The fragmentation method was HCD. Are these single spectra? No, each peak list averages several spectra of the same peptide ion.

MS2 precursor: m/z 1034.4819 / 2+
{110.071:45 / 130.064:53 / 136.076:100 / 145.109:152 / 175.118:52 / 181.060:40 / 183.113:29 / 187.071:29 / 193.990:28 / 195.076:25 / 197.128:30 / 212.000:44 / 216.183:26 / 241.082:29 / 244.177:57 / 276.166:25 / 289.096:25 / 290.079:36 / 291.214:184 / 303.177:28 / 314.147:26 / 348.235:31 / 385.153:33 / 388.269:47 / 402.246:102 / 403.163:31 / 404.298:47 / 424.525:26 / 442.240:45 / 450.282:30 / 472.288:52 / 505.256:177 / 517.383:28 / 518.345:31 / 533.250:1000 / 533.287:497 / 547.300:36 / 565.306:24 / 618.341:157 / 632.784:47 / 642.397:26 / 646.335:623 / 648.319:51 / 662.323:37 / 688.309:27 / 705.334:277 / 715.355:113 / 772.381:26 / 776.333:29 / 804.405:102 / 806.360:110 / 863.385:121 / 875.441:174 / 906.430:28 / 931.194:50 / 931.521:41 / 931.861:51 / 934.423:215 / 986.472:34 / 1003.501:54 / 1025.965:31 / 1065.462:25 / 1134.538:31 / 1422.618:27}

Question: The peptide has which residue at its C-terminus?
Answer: Arginine [R].

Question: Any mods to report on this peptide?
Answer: Yes, it carries an iTRAQ 4-plex tag on the N-terminus, carbamidomethylation on C2 and carbamidomethylation on C5.

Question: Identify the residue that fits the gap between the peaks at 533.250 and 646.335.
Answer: A gap of 113.085 fits leucine or isoleucine (L/I), residue mass 113.084.

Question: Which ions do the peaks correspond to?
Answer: y1 +R = 175.12, y2 +Q = 303.18, y3 +V = 402.25, y4 +M = 533.29, y5 +D = 648.32, y6 +G = 705.33, y7 +V = 804.41, y8 +A = 875.44, y9 +Q = 1003.50, y10 +M = 1134.54, y13 +C(+57.02)GA = 1422.62, b1 +(+144.10)-V = 244.18, b3 +C(+57.02)E = 533.25, b4 +I = 646.34, b5 +C(+57.02) = 806.36, b6 +G = 863.39, b7 +A = 934.42, b8 +M = 1065.46, y6-NH3 = 688.31, y9-NH3 = 986.47, a1 = 216.18, a3 = 505.26, a4 = 618.34, a7 = 906.43, precursor-NH3++ = 1025.97, internal C(+57.02)GA = 289.10, internal C(+57.02)E = 290.08, internal C(+57.02)EI-H2O = 385.15, internal C(+57.02)EI = 403.16, cleaved tag = 145.11

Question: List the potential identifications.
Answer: (+144.10)-VC(+57.02)EIC(+57.02)GAMQAVGDMVQR, probability 99%

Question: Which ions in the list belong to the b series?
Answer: b1, b3, b4, b5, b6, b7 and b8.

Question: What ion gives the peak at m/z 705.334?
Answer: m/z 705.334 is y6: the last 6 residues (GDMVQR), charge 1+.

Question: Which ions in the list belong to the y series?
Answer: y1, y2, y3, y4, y5, y6, y7, y8, y9, y10 and y13.